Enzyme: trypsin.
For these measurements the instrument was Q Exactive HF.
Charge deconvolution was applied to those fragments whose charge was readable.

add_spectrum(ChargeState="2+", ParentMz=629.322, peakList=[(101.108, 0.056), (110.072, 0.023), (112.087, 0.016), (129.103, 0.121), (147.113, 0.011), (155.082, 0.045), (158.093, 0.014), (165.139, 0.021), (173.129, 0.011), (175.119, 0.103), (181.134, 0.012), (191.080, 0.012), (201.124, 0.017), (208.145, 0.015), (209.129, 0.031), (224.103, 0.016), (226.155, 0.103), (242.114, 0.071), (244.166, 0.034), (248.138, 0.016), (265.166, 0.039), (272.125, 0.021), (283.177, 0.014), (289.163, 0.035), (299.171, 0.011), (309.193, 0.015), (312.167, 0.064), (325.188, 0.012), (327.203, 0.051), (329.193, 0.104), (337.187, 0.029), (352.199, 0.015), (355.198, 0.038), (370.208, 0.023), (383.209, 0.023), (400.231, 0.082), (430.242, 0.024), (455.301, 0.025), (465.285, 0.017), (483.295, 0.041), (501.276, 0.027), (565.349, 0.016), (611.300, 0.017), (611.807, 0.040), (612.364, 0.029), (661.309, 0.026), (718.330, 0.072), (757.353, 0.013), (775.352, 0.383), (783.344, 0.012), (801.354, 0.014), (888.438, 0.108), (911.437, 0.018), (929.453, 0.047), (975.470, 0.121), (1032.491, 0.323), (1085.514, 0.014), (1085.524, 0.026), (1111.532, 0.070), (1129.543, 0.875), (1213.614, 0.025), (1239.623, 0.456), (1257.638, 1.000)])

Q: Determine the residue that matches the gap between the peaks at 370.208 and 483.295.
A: With a residue mass of 113.084, leucine or isoleucine (L/I) matches the gap of 113.087.

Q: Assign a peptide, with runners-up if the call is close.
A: KPGSIGGC(+57.02)ATPGR
Conf.: 99%
Other possibilities: none found

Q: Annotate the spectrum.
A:
175.119	y1
329.193	y3
430.242	y4
501.276	y5
661.309	y6
718.330	y7
775.352	y8
888.438	y9
975.470	y10
1032.491	y11
1129.543	y12
226.155	b2
283.177	b3
370.208	b4
483.295	b5
299.171	b7^2+
929.453	b10
158.093	y1-17
312.167	y3-17
1111.532	y12-18
208.145	b2-18
209.129	b2-17
265.166	b3-18
352.199	b4-18
465.285	b5-18
911.437	b10-18
101.108	a1
455.301	a5
1257.638	parent
155.082	PG internal
173.129	SI-28 internal
201.124	SI internal
224.103	PGS-18 internal
242.114	PGS internal
355.198	PGSI internal
112.087	R-17 immonium